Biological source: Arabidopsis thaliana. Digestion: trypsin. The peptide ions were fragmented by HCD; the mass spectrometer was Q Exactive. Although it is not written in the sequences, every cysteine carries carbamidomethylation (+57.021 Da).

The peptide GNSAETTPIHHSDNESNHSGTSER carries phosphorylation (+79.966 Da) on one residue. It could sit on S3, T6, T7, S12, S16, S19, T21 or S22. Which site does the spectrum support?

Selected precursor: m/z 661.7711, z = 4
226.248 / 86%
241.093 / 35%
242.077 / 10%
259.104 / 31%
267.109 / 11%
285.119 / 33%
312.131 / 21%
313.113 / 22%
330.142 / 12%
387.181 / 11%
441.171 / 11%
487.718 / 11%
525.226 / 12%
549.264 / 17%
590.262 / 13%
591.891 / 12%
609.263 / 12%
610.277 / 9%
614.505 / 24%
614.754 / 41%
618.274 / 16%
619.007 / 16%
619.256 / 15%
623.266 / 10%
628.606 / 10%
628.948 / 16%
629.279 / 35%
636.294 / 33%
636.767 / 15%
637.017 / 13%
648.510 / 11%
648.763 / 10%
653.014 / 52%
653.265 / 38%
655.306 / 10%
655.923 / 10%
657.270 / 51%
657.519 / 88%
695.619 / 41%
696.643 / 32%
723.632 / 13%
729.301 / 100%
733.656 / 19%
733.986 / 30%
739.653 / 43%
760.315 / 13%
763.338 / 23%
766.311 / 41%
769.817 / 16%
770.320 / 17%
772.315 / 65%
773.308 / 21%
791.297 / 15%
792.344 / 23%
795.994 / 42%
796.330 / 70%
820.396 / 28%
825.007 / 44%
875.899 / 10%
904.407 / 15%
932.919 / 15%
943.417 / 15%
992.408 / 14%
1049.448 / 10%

Agreement with y9^2 at 487.718 and y11^2 at 609.263 is found for S12 but not for S16. There is a fit between y15^3 at 591.891 and y17^2 at 992.408 and S12, and none between y15^3 at 591.891 and y17^2 at 992.408 and T7. When tested against y15^3 at 591.891, y18^3 at 695.619 and y17^2 at 992.408, the placement at S12 holds and the placement at T6 does not. S12 is the modified position, so the peptide reads GNSAETTPIHHS[Phospho]DNESNHSGTSER.

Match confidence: 0.90
Alternative assignments: GNSAETTPIHHSDNES[Phospho]NHSGTSER 0.05
Fragment ions under the best match: 549.26 [y5]; 636.29 [y6]; 387.18 [y7^2]; 487.72 [y9^2]; 609.26 [y11^2]; 591.89 [y15^3]; 992.41 [y17^2]; 695.62 [y18^3]; 729.30 [y19^3]; 772.32 [y20^3]; 795.99 [y21^3]; 825.01 [y22^3]; 619.01 [y22^4]; 259.10 [b3]; 330.14 [b4]; 769.82 [y14-H3PO4^2]; 943.42 [y17-H3PO4^2]; 241.09 [b3-H2O]; 242.08 [b3-NH3]; 312.13 [b4-H2O]; 313.11 [b4-NH3]; 441.17 [b5-H2O]; 657.27 [p-H2O^4]; 657.52 [p-NH3^4]; 619.26 [y22^4 iso1]; 770.32 [y14-H3PO4^2 iso1]; 796.33 [y21^3 iso1]